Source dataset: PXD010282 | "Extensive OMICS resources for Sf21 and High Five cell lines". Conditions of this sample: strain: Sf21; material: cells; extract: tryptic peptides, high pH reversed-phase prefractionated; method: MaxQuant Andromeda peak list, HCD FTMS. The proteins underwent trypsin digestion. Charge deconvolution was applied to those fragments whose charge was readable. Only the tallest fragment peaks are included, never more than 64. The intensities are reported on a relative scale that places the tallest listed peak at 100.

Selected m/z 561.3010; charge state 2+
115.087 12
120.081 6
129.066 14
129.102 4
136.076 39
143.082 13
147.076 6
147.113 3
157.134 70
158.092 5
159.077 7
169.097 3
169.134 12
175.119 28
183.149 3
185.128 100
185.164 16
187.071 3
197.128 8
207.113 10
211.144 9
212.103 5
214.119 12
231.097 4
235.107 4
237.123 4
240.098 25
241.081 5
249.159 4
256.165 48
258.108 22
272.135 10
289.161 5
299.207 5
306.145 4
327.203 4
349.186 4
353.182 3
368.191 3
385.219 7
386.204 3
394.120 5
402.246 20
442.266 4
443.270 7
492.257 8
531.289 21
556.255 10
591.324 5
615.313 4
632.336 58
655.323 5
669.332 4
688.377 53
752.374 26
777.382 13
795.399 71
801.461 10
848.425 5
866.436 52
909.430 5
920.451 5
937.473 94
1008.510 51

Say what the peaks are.
y(1) at 175.119, y(2) at 289.161, y(3) at 402.246, y(4) at 531.289, y(5) at 632.336, y(6) at 795.399, y(7) at 866.436, y(8) at 937.473, y(9) at 1008.510, b(2) at 185.128, b(3) at 256.165, b(4) at 327.203, y(1)-17 at 158.092, y(2)-17 at 272.135, y(3)-17 at 385.219, y(5)-17 at 615.313, y(6)-18 at 777.382, y(7)-18 at 848.425, y(8)-17 at 920.451, a(2) at 157.134, a(4) at 299.207, int(AA-28) at 115.087, int(AA) at 143.082, int(AY-28) at 207.113, int(AAA) at 214.119, int(TE) at 231.097, int(AY) at 235.107, int(AAY) at 306.145, imm(Y) at 136.076

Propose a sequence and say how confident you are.
IAAAYTELNR
Reliability: confident

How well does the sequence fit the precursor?
Calculated m/z: 561.3011; error: -0.2 ppm.

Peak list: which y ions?
y1, y2, y3, y4, y5, y6, y7, y8 and y9.

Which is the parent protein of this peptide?
Complex I assembly factor ACAD9, mitochondrial (LOC118278532, A0A9R0DHK0, Spodoptera frugiperda), residues 509 to 518; it is shared, with other genes numbering 1.

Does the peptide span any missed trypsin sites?
Zero.